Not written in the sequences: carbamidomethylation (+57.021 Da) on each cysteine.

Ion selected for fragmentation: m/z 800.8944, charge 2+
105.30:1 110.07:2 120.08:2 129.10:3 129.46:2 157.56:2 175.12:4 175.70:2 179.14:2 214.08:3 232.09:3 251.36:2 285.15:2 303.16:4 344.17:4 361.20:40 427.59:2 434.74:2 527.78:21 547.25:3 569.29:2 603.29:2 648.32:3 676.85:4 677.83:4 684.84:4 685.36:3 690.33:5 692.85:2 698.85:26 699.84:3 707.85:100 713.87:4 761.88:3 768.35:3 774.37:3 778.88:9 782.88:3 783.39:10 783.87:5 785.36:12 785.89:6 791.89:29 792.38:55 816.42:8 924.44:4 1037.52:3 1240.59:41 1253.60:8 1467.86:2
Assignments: 110.07 -> imm(H) | 214.08 -> b3-H2O+ | 232.09 -> b3+ | 344.17 -> y2-NH3+ | 361.20 -> y2+ | 527.78 -> y8++ | 547.25 -> y4+ | 648.32 -> y5+ | 676.85 -> y11-NH3++ | 685.36 -> y11++ | 690.33 -> b13-NH3++ | 698.85 -> b13++ | 713.87 -> y12++ | 785.36 -> y6+ | 791.89 -> precursor-H2O++ | 792.38 -> precursor-NH3++ | 816.42 -> b8+ | 924.44 -> y7-NH3+ | 1240.59 -> b12+ | 1253.60 -> y10-NH3+
Candidate: SSGVSEIRHTADRW
Confidence in the match: firm, 99%
Next best: -
Modifications: none
Theoretical neutral mass: 1599.7754 Da
Share of listed intensity explained: 59%
Bonds covered: 8 of 13
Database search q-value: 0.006
From protein: Heat shock protein beta-1 (HSPB1, P04792)
Residues: 82-95
Organism: Homo sapiens
Measured neutral mass: 1599.774 Da
Order not fixed by the main ion series: V4-E6, I7-R8, A11-D12

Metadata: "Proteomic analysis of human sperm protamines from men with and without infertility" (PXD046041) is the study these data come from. The biological source of the sample is Homo sapiens. Enzyme: chymotrypsin. The experiment used Orbitrap Fusion Lumos as its mass spectrometer.